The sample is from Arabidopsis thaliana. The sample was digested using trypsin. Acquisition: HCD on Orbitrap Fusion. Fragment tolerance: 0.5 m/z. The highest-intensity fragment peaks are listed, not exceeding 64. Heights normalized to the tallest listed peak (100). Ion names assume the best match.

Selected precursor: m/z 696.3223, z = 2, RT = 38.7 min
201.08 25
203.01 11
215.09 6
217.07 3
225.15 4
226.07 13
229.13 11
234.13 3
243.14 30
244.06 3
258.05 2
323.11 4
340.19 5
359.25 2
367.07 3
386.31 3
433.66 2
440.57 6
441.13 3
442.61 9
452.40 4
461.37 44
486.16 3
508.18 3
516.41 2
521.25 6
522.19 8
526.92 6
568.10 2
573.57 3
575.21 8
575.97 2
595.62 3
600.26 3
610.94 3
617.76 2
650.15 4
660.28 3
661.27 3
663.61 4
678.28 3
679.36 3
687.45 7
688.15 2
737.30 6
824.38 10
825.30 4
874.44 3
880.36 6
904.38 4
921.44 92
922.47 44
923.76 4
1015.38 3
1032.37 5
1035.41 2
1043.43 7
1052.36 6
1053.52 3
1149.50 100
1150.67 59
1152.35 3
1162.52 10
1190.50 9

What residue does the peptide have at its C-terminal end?
R, that is, arginine.

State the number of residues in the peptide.
The peptide has 13 residues.

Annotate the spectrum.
{"a3": 215.09, "b3-H2O": 225.15, "b3-NH3": 226.07, "b3": 243.14, "b4-NH3": 323.11, "b4": 340.19, "y8++": 461.37, "y4": 521.25, "y10++": 575.21, "y5": 650.15, "y6": 737.30, "y7": 824.38, "y7 M+1": 825.30, "y8-NH3": 904.38, "y8": 921.44, "y8 M+1": 922.47, "y9-NH3": 1035.41, "y10": 1149.50, "y10 M+1": 1150.67}

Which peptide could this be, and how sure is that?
{"NGAPMPSSEQAFR": "99%"}

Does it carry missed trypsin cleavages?
Count: 0.

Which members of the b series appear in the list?
b3 and b4.

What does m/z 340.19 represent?
m/z 340.19 is b4: the first 4 residues (NGAP), charge 1+.

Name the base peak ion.
m/z 1149.50 is due to y10, that is, the last 10 residues (PMPSSEQAFR), charge 1+.